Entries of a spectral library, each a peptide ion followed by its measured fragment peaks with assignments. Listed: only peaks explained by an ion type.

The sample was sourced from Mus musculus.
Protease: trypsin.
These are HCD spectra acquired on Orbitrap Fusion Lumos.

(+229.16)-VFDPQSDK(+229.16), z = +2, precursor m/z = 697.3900
```
226.118 (3) = internal PQ
230.170 (57) = whole tag
301.244 (19) = a1+
329.239 (24) = b1+
341.145 (3) = internal DPQ
376.276 (41) = y1+
428.177 (3) = internal DPQS
448.312 (3) = a2+
476.307 (11) = b2+
491.302 (6) = y2+
578.334 (16) = y3+
591.334 (100) = b3+
688.384 (4) = b4+
689.366 (2) = y4-NH3+
706.393 (6) = y4+
785.435 (4) = y5-H2O+
788.449 (2) = a5+
803.445 (100) = y5+
816.444 (3) = b5+
918.472 (7) = y6+
1018.503 (13) = b7+
1065.540 (14) = y7+
```
Conf.: confident

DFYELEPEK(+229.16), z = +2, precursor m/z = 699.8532
```
120.081 (5) = immonium F
136.076 (39) = immonium Y
215.139 (4) = internal EL-CO
225.123 (2) = internal EL-H2O
227.103 (1) = internal EP
230.170 (14) = whole tag
235.108 (27) = a2+
243.134 (3) = internal EL
263.103 (21) = b2+
265.118 (7) = internal YE-CO
283.144 (4) = internal FY-CO
293.113 (21) = internal YE
311.139 (2) = internal FY
376.276 (32) = y1+
406.198 (2) = internal YEL
408.156 (1) = b3-H2O+
426.166 (10) = b3+
440.182 (2) = internal FYE
487.308 (2) = y2-H2O+
505.319 (10) = y2+
527.215 (2) = a4+
555.209 (5) = b4+
584.361 (2) = y3-H2O+
602.372 (100) = y3+
713.404 (12) = y4-H2O+
731.414 (18) = y4+
844.498 (11) = y5+
955.529 (2) = y6-H2O+
973.541 (5) = y6+
```
Conf.: confident

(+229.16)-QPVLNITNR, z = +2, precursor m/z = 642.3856
```
158.092 (4) = y1-NH3+
169.133 (5) = internal PV-CO
175.119 (16) = y1+
197.128 (6) = internal PV
228.134 (5) = internal LN
230.170 (47) = whole tag
272.135 (6) = y2-NH3+
310.212 (4) = internal PVL
330.234 (31) = a1+
358.229 (45) = b1+
373.183 (4) = y3-NH3+
390.209 (4) = y3+
424.255 (8) = internal PVLN
455.282 (3) = b2+
503.293 (3) = y4+
526.355 (4) = a3+
537.339 (4) = internal PVLNI
554.349 (13) = b3+
600.310 (3) = y5-NH3+
617.336 (5) = y5+
633.378 (2) = p-H2O++
633.872 (7) = p-NH3++
639.438 (3) = a4+
667.433 (14) = b4+
730.420 (8) = y6+
781.475 (26) = b5+
829.487 (5) = y7+
866.567 (2) = a6+
894.558 (7) = b6+
908.528 (3) = y8-H2O+
909.513 (8) = y8-NH3+
926.539 (100) = y8+
995.606 (3) = b7+
```
Conf.: confident